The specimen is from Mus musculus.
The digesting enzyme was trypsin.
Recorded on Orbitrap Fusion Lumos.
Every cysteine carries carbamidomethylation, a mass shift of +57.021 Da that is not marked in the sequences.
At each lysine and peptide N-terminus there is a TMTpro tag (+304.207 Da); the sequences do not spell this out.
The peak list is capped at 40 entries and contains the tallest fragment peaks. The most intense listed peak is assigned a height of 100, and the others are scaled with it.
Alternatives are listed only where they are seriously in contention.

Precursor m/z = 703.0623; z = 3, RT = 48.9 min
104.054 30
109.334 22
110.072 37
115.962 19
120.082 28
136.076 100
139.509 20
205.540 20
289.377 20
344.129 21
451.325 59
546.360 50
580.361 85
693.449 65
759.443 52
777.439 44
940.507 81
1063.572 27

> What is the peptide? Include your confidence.
QLSGSYMETLIEK
Certainty: firm, 99%

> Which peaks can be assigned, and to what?
451.325 is y1; 580.361 is y2; 693.449 is y3; 546.360 is b2; 777.439 is b5; 940.507 is b6; 759.443 is b5-H2O; 104.054 is imm. M; 136.076 is imm. Y

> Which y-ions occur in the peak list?
y1, y2 and y3.